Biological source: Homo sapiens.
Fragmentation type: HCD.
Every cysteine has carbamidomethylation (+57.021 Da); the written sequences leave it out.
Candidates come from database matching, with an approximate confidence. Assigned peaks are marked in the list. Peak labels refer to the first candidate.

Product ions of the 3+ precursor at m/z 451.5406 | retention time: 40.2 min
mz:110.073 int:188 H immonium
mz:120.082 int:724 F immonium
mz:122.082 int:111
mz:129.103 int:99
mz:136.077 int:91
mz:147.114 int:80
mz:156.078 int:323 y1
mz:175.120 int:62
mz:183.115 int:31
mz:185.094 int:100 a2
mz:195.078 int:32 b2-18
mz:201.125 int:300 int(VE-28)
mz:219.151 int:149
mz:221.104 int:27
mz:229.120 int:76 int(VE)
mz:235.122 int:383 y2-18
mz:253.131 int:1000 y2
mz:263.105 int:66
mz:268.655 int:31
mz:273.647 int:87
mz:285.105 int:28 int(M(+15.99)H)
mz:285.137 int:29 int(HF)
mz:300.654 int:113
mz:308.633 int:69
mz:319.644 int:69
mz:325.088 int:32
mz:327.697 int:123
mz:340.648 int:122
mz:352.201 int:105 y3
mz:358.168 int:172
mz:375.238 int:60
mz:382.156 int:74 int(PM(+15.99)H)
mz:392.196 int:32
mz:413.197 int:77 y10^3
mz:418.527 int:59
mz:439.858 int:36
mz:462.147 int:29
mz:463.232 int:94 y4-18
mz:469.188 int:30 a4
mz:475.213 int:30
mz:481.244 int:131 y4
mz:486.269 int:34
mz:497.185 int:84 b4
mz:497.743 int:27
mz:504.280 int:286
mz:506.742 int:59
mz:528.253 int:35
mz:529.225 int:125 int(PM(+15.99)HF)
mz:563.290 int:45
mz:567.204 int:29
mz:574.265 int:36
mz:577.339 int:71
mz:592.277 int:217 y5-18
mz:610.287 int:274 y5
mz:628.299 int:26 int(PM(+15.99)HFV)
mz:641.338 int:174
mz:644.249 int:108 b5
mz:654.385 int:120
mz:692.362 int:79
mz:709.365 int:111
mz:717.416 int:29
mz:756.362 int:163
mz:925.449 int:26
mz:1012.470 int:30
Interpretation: DPM(+15.99)HFVEEVPH
Confidence: near certain
Monoisotopic mass: 1351.5867 Da; Bond coverage: 8 of 10; Protein match: Ribitol-5-phosphate transferase FKTN (FKTN, O75072); Protein positions: 234-244; Organism: Homo sapiens